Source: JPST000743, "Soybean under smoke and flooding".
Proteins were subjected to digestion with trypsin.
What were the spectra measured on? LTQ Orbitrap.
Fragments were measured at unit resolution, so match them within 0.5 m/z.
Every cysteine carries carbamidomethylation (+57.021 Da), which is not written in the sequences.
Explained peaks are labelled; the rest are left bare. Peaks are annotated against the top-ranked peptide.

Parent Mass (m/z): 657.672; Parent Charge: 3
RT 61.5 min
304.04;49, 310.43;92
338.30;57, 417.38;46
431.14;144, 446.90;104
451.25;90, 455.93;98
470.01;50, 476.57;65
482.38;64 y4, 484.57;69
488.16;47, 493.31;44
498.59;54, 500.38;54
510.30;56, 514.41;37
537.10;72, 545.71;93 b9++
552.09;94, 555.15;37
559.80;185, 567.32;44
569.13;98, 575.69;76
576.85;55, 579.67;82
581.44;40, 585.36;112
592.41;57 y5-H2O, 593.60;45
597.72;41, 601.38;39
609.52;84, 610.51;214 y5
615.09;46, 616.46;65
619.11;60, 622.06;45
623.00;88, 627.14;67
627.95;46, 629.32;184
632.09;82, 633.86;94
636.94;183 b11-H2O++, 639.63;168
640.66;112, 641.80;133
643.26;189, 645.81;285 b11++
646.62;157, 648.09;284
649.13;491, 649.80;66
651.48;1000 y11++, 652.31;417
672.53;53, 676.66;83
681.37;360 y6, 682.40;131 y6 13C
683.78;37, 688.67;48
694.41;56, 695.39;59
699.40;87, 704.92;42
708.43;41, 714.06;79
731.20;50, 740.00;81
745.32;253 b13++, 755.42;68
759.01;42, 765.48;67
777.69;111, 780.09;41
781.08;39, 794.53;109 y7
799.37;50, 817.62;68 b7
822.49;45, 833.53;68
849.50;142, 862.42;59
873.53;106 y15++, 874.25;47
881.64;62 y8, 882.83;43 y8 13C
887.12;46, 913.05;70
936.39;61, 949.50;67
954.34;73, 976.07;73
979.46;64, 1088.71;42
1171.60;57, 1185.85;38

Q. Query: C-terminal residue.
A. Lysine, i.e. K.

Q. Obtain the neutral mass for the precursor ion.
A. Computed: 1969.994 Da. Method: (m/z − 1.00728) × 3.

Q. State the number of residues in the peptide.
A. The peptide has 17 residues.

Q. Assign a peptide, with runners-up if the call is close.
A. PKPM(+15.99)TVFWSSLAQSFTK - 98%